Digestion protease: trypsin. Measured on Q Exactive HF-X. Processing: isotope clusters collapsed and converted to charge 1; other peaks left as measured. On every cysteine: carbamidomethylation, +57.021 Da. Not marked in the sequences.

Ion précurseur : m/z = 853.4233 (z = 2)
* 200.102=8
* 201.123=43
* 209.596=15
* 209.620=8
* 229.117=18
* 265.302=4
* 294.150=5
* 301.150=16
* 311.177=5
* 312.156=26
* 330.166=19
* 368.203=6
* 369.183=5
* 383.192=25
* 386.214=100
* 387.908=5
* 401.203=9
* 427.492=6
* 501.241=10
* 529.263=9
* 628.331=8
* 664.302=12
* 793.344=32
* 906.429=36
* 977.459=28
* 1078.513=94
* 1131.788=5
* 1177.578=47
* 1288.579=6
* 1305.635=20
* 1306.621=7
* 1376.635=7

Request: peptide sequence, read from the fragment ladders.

The precursor ion (m/z 853.4233, charge 2+) has a neutral mass of 1704.832 Da.

Start at 19.018 (water plus a proton) and follow the y series from the C-terminus:
y(n) 386.214: +367.196 = a gap that this step does not resolve
y(n) 501.241: +115.027 = D
y(n) 664.302: +163.061 = Y
y(n) 793.344: +129.042 = E
y(n) 906.429: +113.085 = L/I
y(n) 977.459: +71.030 = A
y(n) 1078.513: +101.054 = T
y(n) 1177.578: +99.065 = V
y(n) 1305.635: +128.057 = Q
Mass difference, last y ion to MH+: 400.20 = a gap that this step does not resolve

b fragments, read from the N-terminus, starting with one proton (1.007):
b2 229.117: +228.110 = a mass that would fit D + L/I, or E + V, or M + P
b3 330.166: +101.049 = T
b4 401.203: +71.037 = A
b5 529.263: +128.060 = Q
b6 628.331: +99.068 = V

Reading, N- to C-terminus: <gap 228.110>TAQVTALEYD<gap 367.196> (unresolved stretches are given as masses). Leu and Ile weigh the same, so both are written L.

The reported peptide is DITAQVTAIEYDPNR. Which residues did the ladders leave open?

The gap of 228.110 is DI, calculated 228.111.
The gap of 367.196 is PNR, calculated 367.197.
Its calculated mass is 1704.832 Da, and the precursor gives 1704.832.

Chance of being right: 0.99
Annotated peaks:
mz,ion
200.10,int(AQ)
201.12,a(2)+
229.12,b(2)+
301.15,int(TAQ)
312.16,b(3)-H2O+
330.17,b(3)+
368.20,y(3)-H2O+
369.18,y(3)-NH3+
383.19,b(4)-H2O+
386.21,y(3)+
401.20,b(4)+
501.24,y(4)+
529.26,b(5)+
628.33,b(6)+
664.30,y(5)+
793.34,y(6)+
906.43,y(7)+
977.46,y(8)+
1078.51,y(9)+
1177.58,y(10)+
1305.64,y(11)+